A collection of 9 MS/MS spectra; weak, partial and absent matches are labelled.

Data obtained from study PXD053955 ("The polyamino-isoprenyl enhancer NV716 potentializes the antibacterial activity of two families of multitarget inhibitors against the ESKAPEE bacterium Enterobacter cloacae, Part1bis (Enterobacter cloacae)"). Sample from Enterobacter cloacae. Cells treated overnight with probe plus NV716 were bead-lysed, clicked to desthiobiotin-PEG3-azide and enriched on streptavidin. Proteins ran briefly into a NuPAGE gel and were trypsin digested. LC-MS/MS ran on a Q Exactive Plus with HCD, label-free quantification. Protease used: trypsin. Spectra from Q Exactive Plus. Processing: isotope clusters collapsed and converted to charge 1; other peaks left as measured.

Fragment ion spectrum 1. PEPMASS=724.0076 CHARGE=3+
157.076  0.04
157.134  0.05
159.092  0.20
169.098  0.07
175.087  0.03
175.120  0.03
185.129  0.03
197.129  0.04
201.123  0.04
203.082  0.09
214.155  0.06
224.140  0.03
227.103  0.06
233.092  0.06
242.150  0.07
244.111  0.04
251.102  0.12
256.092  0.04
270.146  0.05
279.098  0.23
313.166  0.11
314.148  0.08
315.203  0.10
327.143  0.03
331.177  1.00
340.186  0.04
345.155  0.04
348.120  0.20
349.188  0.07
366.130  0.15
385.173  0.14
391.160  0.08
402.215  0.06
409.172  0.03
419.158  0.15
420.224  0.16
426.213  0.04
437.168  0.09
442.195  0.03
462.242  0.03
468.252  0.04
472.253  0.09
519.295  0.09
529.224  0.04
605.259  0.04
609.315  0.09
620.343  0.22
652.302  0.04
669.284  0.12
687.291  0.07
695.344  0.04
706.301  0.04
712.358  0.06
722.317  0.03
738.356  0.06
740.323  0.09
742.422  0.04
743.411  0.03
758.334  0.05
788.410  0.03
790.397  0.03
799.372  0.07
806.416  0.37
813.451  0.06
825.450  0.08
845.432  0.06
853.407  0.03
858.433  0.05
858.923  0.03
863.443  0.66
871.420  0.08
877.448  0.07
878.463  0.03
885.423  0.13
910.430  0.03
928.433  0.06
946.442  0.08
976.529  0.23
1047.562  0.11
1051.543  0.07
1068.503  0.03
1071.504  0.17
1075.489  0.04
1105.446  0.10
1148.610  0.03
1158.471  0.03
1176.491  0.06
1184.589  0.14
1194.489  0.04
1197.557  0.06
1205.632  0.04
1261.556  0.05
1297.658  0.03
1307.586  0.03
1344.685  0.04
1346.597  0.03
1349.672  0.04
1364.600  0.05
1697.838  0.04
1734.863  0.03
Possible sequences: not identified
Precursor neutral mass: 2169.001 Da

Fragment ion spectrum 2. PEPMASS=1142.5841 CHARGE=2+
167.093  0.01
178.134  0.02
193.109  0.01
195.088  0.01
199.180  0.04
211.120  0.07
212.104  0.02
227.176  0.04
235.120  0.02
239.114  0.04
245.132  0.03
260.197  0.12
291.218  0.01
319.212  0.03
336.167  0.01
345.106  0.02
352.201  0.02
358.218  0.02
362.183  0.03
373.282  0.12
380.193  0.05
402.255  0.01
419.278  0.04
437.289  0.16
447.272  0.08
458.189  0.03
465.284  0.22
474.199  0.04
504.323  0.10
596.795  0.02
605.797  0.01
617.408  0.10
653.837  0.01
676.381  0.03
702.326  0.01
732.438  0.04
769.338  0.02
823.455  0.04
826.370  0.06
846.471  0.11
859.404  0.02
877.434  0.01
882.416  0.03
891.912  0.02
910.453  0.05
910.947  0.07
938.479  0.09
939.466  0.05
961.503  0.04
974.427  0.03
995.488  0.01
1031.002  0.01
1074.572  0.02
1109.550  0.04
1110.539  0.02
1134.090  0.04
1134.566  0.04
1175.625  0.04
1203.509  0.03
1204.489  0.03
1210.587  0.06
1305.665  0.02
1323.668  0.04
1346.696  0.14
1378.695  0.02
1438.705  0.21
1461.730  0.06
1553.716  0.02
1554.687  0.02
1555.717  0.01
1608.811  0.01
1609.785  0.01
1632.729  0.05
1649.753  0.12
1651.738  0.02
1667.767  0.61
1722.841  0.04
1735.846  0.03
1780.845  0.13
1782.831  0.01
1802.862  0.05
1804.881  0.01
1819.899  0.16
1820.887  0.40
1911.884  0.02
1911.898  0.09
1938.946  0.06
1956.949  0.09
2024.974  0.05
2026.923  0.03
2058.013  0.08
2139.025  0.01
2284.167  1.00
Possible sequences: not identified
Precursor neutral mass: 2283.154 Da

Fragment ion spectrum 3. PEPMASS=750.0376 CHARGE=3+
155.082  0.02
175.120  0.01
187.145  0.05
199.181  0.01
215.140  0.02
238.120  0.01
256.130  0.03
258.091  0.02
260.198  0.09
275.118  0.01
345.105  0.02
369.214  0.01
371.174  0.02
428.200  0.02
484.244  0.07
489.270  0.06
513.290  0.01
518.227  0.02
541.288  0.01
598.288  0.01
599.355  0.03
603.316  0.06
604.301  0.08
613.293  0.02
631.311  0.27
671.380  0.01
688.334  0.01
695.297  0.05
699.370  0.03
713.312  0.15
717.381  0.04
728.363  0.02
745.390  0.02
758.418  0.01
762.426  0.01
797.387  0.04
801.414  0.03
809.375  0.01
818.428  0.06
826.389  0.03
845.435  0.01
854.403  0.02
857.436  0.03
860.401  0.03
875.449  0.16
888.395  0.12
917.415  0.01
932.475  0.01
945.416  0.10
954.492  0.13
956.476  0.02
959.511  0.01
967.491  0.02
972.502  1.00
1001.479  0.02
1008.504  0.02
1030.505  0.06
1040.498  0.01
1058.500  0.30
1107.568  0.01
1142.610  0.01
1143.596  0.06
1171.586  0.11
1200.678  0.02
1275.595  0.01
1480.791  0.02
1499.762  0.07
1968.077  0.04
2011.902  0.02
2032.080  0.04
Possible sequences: none found
Precursor neutral mass: 2247.091 Da

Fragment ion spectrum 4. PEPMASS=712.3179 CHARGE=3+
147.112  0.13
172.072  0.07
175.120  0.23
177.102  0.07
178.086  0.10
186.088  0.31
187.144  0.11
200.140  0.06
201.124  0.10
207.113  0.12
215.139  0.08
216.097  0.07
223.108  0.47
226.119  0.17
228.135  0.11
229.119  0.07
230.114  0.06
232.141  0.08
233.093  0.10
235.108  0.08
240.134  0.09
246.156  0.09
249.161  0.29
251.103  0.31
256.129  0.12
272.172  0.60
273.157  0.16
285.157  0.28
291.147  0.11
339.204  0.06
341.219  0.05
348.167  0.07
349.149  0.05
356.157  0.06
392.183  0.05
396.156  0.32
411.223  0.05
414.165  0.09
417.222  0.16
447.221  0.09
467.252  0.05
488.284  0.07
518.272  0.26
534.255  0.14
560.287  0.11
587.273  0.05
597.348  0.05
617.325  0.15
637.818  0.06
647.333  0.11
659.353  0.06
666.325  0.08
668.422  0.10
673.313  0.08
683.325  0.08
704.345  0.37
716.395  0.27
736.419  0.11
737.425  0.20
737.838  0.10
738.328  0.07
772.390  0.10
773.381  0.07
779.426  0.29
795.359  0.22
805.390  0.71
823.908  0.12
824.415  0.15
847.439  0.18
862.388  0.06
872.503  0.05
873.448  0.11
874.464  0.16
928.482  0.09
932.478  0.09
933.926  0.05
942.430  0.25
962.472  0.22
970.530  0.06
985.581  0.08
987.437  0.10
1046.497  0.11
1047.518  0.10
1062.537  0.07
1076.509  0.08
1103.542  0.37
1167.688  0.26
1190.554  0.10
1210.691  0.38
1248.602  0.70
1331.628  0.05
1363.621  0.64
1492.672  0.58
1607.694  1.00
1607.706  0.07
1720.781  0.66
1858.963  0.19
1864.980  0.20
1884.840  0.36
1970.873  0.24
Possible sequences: no peptide assigned
Precursor neutral mass: 2133.932 Da

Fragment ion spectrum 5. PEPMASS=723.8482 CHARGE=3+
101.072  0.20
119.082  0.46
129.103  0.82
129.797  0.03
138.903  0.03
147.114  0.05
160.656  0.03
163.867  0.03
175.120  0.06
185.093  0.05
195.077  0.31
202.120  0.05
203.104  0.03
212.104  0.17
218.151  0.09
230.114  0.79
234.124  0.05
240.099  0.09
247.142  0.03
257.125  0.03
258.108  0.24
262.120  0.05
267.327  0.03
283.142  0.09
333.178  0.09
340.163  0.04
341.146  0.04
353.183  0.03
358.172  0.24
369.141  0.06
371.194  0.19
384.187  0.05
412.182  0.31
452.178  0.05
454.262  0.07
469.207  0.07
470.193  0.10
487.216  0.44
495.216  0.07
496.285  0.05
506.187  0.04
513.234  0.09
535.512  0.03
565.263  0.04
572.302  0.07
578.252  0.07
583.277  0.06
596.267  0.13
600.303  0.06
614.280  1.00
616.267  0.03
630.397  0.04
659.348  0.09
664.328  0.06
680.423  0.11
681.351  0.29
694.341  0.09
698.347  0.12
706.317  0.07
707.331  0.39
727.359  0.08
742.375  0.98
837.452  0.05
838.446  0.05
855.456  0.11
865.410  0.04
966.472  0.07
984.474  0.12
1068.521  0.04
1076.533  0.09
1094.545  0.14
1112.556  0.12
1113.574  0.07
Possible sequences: no peptide assigned
Precursor neutral mass: 2168.523 Da

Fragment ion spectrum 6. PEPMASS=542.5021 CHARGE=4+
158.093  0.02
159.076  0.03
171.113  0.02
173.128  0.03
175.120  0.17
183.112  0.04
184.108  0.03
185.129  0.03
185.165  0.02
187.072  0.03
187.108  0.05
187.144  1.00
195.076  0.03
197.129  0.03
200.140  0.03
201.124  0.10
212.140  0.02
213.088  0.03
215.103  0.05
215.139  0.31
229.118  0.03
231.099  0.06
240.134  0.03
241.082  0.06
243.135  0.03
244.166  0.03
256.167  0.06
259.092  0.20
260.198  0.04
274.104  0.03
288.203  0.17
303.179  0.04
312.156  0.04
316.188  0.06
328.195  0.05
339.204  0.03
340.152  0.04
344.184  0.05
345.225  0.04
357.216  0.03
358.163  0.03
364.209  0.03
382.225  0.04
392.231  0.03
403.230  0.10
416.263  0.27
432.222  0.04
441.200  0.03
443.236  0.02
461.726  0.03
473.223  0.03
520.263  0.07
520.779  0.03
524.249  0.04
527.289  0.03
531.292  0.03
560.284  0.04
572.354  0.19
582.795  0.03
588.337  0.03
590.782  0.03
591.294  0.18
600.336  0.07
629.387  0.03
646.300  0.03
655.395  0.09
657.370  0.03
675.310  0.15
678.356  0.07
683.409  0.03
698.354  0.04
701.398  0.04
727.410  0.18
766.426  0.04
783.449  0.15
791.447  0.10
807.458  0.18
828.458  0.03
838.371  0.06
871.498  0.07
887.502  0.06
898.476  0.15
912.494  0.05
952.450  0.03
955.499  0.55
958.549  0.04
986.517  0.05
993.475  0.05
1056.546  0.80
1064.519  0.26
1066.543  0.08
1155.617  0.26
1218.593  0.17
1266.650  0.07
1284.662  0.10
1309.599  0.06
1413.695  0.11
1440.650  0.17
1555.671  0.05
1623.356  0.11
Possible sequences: no peptide assigned
Precursor neutral mass: 2165.979 Da

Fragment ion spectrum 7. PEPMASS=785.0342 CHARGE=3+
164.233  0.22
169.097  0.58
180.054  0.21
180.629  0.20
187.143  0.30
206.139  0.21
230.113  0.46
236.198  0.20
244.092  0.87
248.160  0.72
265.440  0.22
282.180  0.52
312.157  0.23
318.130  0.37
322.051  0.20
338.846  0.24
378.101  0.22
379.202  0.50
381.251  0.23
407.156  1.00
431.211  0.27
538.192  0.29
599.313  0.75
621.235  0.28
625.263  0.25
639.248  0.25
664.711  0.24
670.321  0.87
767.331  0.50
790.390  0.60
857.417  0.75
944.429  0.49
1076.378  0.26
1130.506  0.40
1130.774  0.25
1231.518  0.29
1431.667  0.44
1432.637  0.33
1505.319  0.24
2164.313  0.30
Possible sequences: no confident match
Precursor neutral mass: 2352.081 Da

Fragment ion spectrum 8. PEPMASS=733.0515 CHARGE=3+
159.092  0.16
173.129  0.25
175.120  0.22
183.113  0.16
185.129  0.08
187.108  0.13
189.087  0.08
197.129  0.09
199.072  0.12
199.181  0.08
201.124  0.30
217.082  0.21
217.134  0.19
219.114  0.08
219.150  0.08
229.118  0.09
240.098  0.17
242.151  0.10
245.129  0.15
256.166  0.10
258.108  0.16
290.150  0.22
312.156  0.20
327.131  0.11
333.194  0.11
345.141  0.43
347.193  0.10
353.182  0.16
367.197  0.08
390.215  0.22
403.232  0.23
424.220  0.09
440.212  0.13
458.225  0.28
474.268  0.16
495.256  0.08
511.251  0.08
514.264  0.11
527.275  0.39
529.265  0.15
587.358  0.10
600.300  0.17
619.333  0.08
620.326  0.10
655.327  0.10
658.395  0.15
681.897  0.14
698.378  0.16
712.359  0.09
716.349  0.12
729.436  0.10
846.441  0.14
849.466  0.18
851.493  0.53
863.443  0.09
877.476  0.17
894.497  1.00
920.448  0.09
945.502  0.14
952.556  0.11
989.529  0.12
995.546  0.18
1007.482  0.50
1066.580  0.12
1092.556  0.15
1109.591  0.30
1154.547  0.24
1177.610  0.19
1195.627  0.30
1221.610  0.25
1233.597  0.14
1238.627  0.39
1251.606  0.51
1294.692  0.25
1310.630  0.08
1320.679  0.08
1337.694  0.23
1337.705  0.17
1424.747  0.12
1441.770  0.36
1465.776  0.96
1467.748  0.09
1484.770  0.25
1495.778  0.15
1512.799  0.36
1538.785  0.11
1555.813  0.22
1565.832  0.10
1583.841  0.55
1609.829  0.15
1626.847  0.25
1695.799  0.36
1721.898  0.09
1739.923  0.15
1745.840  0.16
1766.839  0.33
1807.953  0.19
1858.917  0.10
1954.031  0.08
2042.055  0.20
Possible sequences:
#1 IQETGLYFNHAIVNPPIDR | about even, 50%
#2 none of these | about even, 50%
Precursor neutral mass: 2196.133 Da
Peaks accounted for: 175.120 = y1; 242.151 = b2; 290.150 = y2; 347.193 = y6-H2O(2+); 353.182 = b3-H2O; 403.232 = y3; 511.251 = b5-H2O; 529.265 = b5; 945.502 = b17-H2O(2+); 1538.785 = y13-NH3; 1555.813 = y13

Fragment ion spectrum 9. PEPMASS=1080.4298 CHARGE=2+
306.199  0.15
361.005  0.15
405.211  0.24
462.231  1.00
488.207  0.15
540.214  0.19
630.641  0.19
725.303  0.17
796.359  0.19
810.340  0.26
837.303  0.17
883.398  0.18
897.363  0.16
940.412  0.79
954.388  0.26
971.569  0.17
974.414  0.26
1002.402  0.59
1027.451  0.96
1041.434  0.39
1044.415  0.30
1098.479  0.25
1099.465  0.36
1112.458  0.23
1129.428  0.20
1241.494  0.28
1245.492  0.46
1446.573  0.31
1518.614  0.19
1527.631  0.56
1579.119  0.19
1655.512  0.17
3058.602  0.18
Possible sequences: no confident match
Precursor neutral mass: 2158.845 Da